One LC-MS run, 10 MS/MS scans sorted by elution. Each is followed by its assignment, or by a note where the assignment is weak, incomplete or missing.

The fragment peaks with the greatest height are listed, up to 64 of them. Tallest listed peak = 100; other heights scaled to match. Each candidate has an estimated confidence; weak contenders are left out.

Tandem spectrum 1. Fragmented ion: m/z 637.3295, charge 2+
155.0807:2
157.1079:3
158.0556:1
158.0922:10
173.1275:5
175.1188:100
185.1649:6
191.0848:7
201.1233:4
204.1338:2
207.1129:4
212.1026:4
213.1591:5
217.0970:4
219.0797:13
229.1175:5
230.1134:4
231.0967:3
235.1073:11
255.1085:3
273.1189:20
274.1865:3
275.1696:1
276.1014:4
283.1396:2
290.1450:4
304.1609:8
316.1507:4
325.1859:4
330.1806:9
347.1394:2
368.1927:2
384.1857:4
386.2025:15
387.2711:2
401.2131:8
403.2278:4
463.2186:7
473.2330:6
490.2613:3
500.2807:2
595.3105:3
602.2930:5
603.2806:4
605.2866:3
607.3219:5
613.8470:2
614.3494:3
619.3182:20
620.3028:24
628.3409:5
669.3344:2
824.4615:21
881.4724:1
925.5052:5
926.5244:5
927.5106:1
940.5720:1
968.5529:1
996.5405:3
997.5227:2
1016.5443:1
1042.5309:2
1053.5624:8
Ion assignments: y1 +R = 175.1188, y2 +E = 304.1609, y3 +P = 401.2131, y4 +V = 500.2807, y5 +Q = 628.3409, y7 +PV = 824.4615, y8 +T = 925.5052, y9 +A = 996.5405, y10 +G = 1053.5624, b2 +M(ox)A = 219.0797, b3 +G = 276.1014, b4 +A = 347.1394, y1-H2O = 157.1079, y1-NH3 = 158.0922, y3-NH3 = 384.1857, y9-NH3^2+ = 490.2613, b2-CH4SO = 155.0807, b3-CH4SO = 212.1026, b4-CH4SO = 283.1396, a2 = 191.0848, internal-GAT = 230.1134, internal-PVQ = 325.1859
Best hit: M(ox)AGATPVQVPER with an M+2 precursor (99%)
PTMs: oxidation on M1
Formula: C53H90N16O18S
Calculated monoisotopic mass: 1270.6340 Da
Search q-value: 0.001
Taxon: Ruegeria pomeroyi

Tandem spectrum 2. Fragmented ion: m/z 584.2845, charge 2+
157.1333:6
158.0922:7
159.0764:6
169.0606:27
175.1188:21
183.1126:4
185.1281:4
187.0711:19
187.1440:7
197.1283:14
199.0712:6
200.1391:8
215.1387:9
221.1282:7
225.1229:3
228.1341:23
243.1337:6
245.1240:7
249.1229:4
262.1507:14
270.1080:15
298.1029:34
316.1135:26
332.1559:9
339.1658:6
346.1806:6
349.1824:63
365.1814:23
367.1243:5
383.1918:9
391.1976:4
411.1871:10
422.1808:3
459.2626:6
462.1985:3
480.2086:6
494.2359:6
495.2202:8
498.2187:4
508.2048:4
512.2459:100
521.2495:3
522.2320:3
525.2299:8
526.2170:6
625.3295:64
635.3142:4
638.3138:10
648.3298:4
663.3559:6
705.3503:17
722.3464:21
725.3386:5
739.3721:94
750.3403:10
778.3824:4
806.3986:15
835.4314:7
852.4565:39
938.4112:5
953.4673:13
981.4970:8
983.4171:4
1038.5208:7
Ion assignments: y1 +R = 175.1188, y2 +S = 262.1507, y3 +S = 349.1824, y4 +Y = 512.2459, y5 +L = 625.3295, y6 +N = 739.3721, y7 +L = 852.4565, y8 +E = 981.4970, y9 +G = 1038.5208, b2 +EG = 187.0711, b3 +E = 316.1135, y1-NH3 = 158.0922, y2-NH3 = 245.1240, y3-NH3 = 332.1559, y4-H2O = 494.2359, y4-NH3 = 495.2202, y6-NH3 = 722.3464, y7-NH3 = 835.4314, b2-H2O = 169.0606, b3-H2O = 298.1029, b4-H2O = 411.1871, b5-H2O = 525.2299, b5-NH3 = 526.2170, b6-H2O = 638.3138, a2 = 159.0764, internal-LN-CO = 200.1391, internal-EL-CO = 215.1387, internal-EL-H2O = 225.1229, internal-LN = 228.1341, internal-EL = 243.1337, internal-NLY = 391.1976
Best hit: EGELNLYSSR (99%)
PTMs: none
Formula: C49H78N14O19
Calculated monoisotopic mass: 1166.5568 Da
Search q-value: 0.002
Taxon: Ruegeria pomeroyi
Termini: one end was not made by the enzyme

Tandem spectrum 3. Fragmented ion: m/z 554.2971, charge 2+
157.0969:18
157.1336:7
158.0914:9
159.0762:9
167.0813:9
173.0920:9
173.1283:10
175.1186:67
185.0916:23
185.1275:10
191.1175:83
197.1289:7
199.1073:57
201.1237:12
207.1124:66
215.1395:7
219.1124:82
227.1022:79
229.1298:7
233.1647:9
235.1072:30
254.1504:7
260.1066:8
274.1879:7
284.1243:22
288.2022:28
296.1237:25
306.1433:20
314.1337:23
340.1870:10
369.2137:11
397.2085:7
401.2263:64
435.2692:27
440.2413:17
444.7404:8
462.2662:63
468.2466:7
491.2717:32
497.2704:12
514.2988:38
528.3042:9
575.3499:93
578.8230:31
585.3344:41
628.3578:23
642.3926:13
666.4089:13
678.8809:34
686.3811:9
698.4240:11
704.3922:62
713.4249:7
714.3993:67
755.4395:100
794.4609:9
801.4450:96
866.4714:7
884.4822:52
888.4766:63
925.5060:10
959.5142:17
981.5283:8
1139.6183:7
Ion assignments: y1 +R = 175.1186, y2 +V = 274.1879, y4 +ST = 462.2662, y5 +I = 575.3499, y6 +E = 704.3922, y7 +P = 801.4450, y7^2+ = 401.2263, y8 +S = 888.4766, y8^2+ = 444.7404, y9 +A = 959.5142, b2 +FA = 219.1124, b3 +S = 306.1433, y1-NH3 = 158.0914, y6-H2O = 686.3811, a2 = 191.1175, internal-SP-CO = 157.0969, internal-AS = 159.0762, internal-SP-H2O = 167.0813, internal-IS-CO = 173.1283, internal-SP = 185.0916, internal-PE-CO = 199.1073, internal-IS = 201.1237, internal-PE = 227.1022, internal-SPE-H2O = 296.1237, internal-SPE = 314.1337, internal-PEI = 340.1870
Best hit: FASPEISTVR with an M+1 precursor (99%)
PTMs: none
Formula: C49H79N13O16
Calculated monoisotopic mass: 1105.5768 Da
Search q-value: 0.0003
Taxon: Ruegeria pomeroyi

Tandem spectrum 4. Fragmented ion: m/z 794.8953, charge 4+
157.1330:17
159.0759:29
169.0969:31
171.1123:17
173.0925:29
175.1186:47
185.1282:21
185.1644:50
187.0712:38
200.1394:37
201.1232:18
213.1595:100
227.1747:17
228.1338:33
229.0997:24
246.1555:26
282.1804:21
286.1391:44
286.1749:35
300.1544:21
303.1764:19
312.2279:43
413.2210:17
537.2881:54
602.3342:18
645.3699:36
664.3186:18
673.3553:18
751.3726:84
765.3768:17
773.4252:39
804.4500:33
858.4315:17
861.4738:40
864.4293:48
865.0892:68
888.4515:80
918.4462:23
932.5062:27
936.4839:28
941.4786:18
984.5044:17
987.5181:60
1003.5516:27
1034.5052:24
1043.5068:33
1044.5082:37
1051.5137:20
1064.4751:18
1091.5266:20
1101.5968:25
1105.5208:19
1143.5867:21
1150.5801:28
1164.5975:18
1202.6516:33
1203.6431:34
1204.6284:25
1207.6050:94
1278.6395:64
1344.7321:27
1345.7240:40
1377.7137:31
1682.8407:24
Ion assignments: y1 +R = 175.1186, y2 +Q = 303.1764, y6 = 751.3726, y8 +GK = 936.4839, y9 +D = 1051.5137, y10 +L = 1164.5975, y24^3+ = 864.4293, b2 +DA = 187.0712, b3 +I = 300.1544, b11-H2O = 1091.5266, a2 = 159.0759, internal-LPA = 282.1804, internal-IGD = 286.1391
Best hit: DAIGDLPALENGEAKPDAAYLDGKPTSYQR with an M+1 precursor (55%) / DAIGDLPALEN(deam)GEAKPDAAYLDGKPTSYQR (35%)
Deamidation and a 13C precursor both add about 1 Da.
Taxon: Ruegeria pomeroyi

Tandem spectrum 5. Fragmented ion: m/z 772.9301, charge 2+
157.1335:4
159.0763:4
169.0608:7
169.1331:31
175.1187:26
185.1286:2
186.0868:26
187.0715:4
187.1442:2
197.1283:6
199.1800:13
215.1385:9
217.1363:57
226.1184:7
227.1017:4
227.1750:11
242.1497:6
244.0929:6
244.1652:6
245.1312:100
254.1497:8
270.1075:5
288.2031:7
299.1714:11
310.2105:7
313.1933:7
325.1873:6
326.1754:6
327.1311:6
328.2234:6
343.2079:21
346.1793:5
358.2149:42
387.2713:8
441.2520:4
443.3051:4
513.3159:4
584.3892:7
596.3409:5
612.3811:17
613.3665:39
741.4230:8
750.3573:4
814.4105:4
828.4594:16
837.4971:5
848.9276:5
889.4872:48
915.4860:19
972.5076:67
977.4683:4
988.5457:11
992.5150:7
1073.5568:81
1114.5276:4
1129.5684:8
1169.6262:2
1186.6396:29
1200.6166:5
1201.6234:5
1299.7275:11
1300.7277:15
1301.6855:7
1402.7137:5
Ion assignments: y1 +R = 175.1187, y2 +L = 288.2031, y3 +V = 387.2713, y5 +PE = 613.3665, y6 +Q = 741.4230, y7 +S = 828.4594, y8 +S = 915.4860, y9 +G = 972.5076, y10 +T = 1073.5568, y11 +L = 1186.6396, y12 +L = 1299.7275, b2 +LM = 245.1312, b3 +L = 358.2149, y5-NH3 = 596.3409, a2 = 217.1363, internal-TG = 159.0763, internal-LT-CO = 187.1442, internal-LT-H2O = 197.1283, internal-LL-CO = 199.1800, internal-LT = 215.1385, internal-QP = 226.1184, internal-PE = 227.1017, internal-LL = 227.1750, internal-LLT-H2O = 310.2105, internal-LLT = 328.2234, y12 isotope = 1300.7277
Best hit: LMLLTGSSQPEVLR with an M+1 precursor (99%)
PTMs: none
Formula: C67H118N18O21S
Calculated monoisotopic mass: 1542.8440 Da
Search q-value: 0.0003
Taxon: Ruegeria pomeroyi

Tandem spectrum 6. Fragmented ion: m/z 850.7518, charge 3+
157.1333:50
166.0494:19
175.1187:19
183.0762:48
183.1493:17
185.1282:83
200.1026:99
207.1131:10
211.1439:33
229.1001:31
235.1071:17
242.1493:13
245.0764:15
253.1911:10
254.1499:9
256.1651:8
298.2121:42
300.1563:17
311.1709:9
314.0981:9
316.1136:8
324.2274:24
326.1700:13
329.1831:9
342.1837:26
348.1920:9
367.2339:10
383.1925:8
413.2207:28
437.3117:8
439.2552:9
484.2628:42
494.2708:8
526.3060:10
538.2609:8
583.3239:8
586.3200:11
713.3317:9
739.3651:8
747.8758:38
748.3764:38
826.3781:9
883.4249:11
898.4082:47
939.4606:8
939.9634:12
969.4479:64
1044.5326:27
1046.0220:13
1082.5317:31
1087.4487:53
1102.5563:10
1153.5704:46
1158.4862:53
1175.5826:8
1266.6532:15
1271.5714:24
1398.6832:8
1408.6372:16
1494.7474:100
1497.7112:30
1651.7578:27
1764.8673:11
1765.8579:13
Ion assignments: y1 +R = 175.1187, y4 +YAE = 538.2609, y8 = 1087.4487, y9 +A = 1158.4862, y10 +I = 1271.5714, y11 +H = 1408.6372, y14 +GVS = 1651.7578, y14^2+ = 826.3781, y16^2+ +LI = 939.4606, y18^2+ +PL = 1044.5326, y20^2+ +FD = 1175.5826, b2 +AQ = 200.1026, b2-NH3 = 183.0762, internal-PLL = 324.2274, internal-DPL = 326.1700, internal-PLLI = 437.3117, internal-DPLL = 439.2552, y16^2+ isotope = 939.9634
Best hit: AQFDPLLIGVSHIAPC(cam)YEYAER with an M+1 precursor (99%)
PTMs: carbamidomethylation on C16
Formula: C116H173N29O34S
Calculated monoisotopic mass: 2548.2420 Da
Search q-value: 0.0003
Taxon: Ruegeria pomeroyi

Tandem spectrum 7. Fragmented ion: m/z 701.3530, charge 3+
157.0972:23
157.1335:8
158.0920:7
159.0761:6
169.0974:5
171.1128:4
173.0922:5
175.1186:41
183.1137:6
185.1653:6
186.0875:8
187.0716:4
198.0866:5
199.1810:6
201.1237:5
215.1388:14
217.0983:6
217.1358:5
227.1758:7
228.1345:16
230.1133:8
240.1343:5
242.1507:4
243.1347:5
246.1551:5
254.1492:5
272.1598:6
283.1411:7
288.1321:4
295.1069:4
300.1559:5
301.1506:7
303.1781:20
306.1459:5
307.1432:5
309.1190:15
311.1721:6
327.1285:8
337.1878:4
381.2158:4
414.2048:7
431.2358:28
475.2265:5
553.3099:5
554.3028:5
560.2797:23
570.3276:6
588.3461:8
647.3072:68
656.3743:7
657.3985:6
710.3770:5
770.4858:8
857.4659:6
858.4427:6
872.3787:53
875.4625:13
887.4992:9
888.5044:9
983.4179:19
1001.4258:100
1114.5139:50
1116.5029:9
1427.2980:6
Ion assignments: y1 +R = 175.1186, y2 +A = 246.1551, y3 +G = 303.1781, y4 +Q = 431.2358, y5 +E = 560.2797, y6 +S = 647.3072, y9 +N(-nh3)GA = 872.3787, y10 +E = 1001.4258, y11 +L = 1114.5139, b2 +GV = 157.0972, b3 +A = 228.1345, b6 +TQI = 570.3276, b9 +FSA = 875.4625, y1-NH3 = 158.0920, y4-NH3 = 414.2048, y10-H2O = 983.4179, b4-H2O = 311.1721, b9-NH3 = 858.4427, internal-SA = 159.0761, internal-VA = 171.1128, internal-AT = 173.0922, internal-QG = 186.0875, internal-LL-CO = 199.1810, internal-LE-CO = 215.1388, internal-LL = 227.1758, internal-TQ = 230.1133, internal-QI = 242.1507, internal-LE = 243.1347, internal-VAT-H2O = 254.1492, internal-VAT = 272.1598, internal-ATQ-H2O = 283.1411, internal-FSA-H2O = 288.1321, internal-ATQ = 301.1506, internal-FSA = 306.1459
Best hit: GVATQIFSALLEN(-nh3)GASEQGAR (70%)

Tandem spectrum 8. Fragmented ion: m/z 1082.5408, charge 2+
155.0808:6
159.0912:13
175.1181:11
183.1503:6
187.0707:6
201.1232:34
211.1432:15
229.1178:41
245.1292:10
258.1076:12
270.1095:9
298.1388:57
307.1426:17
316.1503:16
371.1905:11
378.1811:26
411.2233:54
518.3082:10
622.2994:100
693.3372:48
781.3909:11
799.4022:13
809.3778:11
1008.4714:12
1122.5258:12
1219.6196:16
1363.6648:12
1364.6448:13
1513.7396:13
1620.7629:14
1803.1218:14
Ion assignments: y2 +C(cam)K = 307.1426, y3 +A = 378.1811, y5 +PF = 622.2994, y6 +A = 693.3372, y9 +SLD = 1008.4714, y10 +N = 1122.5258, y12 +LQ = 1363.6648, y15 +DAA = 1620.7629, b2 +DL = 229.1178, b3 +S = 316.1503, b3-H2O = 298.1388, b4-H2O = 411.2233, a2 = 201.1232, internal-DA = 187.0707, internal-PF = 245.1292, internal-DAA = 258.1076, internal-LDAA = 371.1905
Best hit: DLSILDAALQNSLDAPFAC(cam)K with an M+2 precursor (98%)
PTMs: carbamidomethylation on C19
Formula: C94H152N24O32S
Calculated monoisotopic mass: 2161.0725 Da
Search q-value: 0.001
Taxon: Ruegeria pomeroyi

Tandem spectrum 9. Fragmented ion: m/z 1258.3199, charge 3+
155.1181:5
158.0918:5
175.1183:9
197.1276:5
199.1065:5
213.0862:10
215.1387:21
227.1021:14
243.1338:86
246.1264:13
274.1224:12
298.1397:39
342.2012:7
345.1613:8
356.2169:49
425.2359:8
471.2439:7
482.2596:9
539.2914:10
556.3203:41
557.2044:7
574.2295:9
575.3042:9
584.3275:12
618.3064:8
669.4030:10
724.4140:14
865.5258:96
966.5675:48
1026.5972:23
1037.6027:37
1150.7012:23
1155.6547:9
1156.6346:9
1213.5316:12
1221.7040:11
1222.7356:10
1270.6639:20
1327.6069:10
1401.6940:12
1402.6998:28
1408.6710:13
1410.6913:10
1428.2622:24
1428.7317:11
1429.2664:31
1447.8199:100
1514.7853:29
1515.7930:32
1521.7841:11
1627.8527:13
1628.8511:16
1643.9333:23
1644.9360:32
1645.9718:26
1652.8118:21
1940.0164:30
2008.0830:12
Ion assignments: y1 +R = 175.1183, y5 = 556.3203, y6 +L = 669.4030, y8 +PV = 865.5258, y9 +T = 966.5675, y10 +A = 1037.6027, y11 +L = 1150.7012, y14 +PEA = 1447.8199, y14^2+ = 724.4140, y16 +PV = 1643.9333, y27^2+ = 1428.2622, b2 +LE = 243.1338, b3 +L = 356.2169, b5 +LD = 584.3275, y1-NH3 = 158.0918, y5-NH3 = 539.2914, a2 = 215.1387, internal-PV = 197.1276, internal-TP = 199.1065, internal-DP = 213.0862, internal-PE = 227.1021, internal-EAP = 298.1397, internal-LLD = 342.2012, internal-ELLD = 471.2439, internal-PEALA = 482.2596, y16 isotope = 1644.9360
Best hit: LELLDFADPDALSDHLYEAPVPEALATPVLPLGNR with an M+1 precursor (90%)
PTMs: none
Formula: C172H267N41O54
Calculated monoisotopic mass: 3770.9407 Da
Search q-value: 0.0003
Taxon: Ruegeria pomeroyi

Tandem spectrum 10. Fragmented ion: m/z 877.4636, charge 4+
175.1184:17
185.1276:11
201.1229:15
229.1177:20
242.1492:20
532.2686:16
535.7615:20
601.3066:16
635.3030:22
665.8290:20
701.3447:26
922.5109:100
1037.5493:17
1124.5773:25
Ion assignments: y1 +R = 175.1184, y8 = 922.5109, y9 +D = 1037.5493, y10 +S = 1124.5773, internal-AL = 185.1276, internal-LS = 201.1229, internal-DL = 229.1177
Best hit: VPFETQDLSALEAIAQVGGLISAASDPTGVFVFR with an M+1 precursor (60%)

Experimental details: The study covers Alteromonas macleodii and Ruegeria pomeroyi DSS-3. Two copiotrophic marine bacteria, Ruegeria pomeroyi DSS-3 and Alteromonas macleodii MIT1002, were grown in batch culture on glucose, acetate, or both at equal carbon equivalents. Growth, uptake, respiration and gene and protein expression were followed through the growth cycle to understand determinants of bacterial growth and carbon use efficiency. Proteomes of biological triplicates were measured by label-free LC-MS/MS. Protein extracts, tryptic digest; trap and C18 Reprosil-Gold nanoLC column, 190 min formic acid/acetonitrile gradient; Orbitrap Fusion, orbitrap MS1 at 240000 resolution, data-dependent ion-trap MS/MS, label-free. The sample: strain: DSS-3; material: cells; medium: acetate. Cleavage enzyme: trypsin. The experiment used Orbitrap Fusion as its mass spectrometer.